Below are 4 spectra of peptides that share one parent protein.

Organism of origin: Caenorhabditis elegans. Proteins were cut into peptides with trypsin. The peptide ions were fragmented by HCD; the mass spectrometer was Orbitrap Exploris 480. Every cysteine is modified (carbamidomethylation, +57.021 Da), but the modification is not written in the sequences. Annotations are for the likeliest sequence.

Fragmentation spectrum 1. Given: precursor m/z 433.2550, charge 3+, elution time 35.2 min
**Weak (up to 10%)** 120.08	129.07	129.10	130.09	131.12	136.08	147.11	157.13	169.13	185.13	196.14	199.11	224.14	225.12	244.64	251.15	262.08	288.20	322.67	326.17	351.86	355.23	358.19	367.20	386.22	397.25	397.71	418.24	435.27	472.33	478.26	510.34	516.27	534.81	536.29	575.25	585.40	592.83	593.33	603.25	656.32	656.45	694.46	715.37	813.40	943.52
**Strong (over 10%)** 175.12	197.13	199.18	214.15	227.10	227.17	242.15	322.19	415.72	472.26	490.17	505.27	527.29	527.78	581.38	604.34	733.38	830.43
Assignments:
175.12	y1
199.11	internal-PE-CO
199.18	a2
214.15	internal-LQ-CO
227.10	internal-PE
227.17	b2
242.15	internal-LQ
326.17	internal-PEV
355.23	b3
358.19	y6-H2O²⁺
415.72	y7²⁺
418.24	y3
472.26	y8²⁺
505.27	y4
527.29	y9-H2O²⁺
527.78	y9-NH3²⁺
536.29	y9²⁺
592.83	y10²⁺
604.34	y5
715.37	y6-H2O
733.38	y6
830.43	y7
943.52	y8
Interpretation: LLQLPEVSKDR (99%)

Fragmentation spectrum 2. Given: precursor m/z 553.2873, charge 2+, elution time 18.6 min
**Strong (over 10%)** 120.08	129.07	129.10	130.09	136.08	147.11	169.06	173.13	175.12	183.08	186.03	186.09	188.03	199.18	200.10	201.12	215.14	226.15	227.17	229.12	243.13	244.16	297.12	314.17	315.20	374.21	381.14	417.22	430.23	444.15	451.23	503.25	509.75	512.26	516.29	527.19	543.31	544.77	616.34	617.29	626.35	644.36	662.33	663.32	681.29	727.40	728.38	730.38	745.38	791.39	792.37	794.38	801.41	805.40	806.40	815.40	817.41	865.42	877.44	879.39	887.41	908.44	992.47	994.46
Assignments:
175.12	y1
199.18	a2
227.17	b2
417.22	y3
516.29	y4
544.77	precursor-NH3²⁺
663.32	y5
792.37	y6
815.40	y7-CH4SO
817.41	b7
879.39	y7
992.47	y8
Interpretation: LLSEM[+15.9949]VQNR (99%)

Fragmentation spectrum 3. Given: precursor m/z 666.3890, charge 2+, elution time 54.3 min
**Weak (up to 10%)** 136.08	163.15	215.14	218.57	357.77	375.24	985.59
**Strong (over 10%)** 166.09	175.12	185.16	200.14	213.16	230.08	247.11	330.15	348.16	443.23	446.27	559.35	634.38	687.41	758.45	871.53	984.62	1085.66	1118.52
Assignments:
175.12	y1
215.14	internal-TI
247.11	b2
330.15	b3-H2O
348.16	b3
375.24	y3
443.23	b4-H2O
446.27	y4
559.35	y5
634.38	precursor-CH4SO²⁺
687.41	y6
758.45	y7
871.53	y8
1085.66	y10
Interpretation: VM[+15.9949]TIIAQLASIR (99%)

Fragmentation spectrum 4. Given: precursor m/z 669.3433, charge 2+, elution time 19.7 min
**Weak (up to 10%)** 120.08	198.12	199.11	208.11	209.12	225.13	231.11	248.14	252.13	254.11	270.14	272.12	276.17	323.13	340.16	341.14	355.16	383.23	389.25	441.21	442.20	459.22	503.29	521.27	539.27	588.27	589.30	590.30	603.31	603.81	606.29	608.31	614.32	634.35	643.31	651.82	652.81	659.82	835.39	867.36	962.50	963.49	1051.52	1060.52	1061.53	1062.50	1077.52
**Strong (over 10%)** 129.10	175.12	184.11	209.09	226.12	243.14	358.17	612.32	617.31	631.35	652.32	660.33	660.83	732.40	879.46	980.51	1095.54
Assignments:
120.08	imm F
175.12	y1
225.13	b2-H2O
226.12	b2-NH3
243.14	b2
276.17	y2
340.16	b3-H2O
341.14	b3-NH3
358.17	b3
389.25	y3
441.21	b4-H2O
459.22	b4
503.29	y4
539.27	y9-H2O²⁺
588.27	b5-H2O
603.31	y10-H2O²⁺
603.81	y10-NH3²⁺
606.29	b5
612.32	y10²⁺
614.32	y5-NH3
631.35	y5
660.33	precursor-H2O²⁺
660.83	precursor-NH3²⁺
732.40	y6
835.39	b7
879.46	y7
962.50	y8-H2O
963.49	y8-NH3
980.51	y8
1077.52	y9-H2O
1095.54	y9
Interpretation: NKDTFTQNLTR (99%)

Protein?
Exportin-7 (xpo-7, Q18476).

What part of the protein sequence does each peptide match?
VMTIIAQLASIR (283-294), LLSEMVQNR (780-788), LLQLPEVSKDR (819-829), NKDTFTQNLTR (1061-1071).

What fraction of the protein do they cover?
43 of 1096 amino acid residues (4%).